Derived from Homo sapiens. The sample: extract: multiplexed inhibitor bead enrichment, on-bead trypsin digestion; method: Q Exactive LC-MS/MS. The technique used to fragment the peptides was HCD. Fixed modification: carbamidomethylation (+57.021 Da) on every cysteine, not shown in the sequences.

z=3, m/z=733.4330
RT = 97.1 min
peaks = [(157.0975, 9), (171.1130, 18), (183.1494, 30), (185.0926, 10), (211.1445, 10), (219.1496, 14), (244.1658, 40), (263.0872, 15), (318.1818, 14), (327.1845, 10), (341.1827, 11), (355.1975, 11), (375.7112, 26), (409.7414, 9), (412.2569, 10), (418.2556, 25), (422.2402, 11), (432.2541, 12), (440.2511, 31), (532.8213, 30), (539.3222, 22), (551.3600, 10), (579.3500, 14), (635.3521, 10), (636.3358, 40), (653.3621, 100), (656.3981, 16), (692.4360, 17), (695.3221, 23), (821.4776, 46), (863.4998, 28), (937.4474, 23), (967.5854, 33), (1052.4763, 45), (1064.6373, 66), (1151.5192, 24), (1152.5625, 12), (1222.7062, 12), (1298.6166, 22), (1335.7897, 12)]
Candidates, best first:
#1 PSVGVVNPILASPPTLGLLEPK, 99%
Mods: none
Elemental formula: C102H172N24O29
Monoisotopic mass: 2197.2722 Da
Intensity explained: 67%
Backbone bonds with an ion: 11 of 21
Organism: Homo sapiens
Precursor neutral mass: 2197.277 Da
Fragment matches: 653.3621 b7, 1064.6373 y10, 821.4776 y16-H2O^2, 244.1658 y2, 636.3358 b7-NH3, 967.5854 y9, 440.2511 b5, 183.1494 int(PI-CO), 532.8213 y10^2, 863.4998 b9, 539.3222 b6, 171.1130 int(LG), 656.3981 y6, 579.3500 int(PILASP), 1335.7897 y13, 1222.7062 y12, 422.2402 b5-H2O, 341.1827 b4, 355.1975 y3-H2O, 635.3521 b7-H2O, 211.1445 int(PI), 412.2569 a5, 185.0926 b2, 157.0975 a2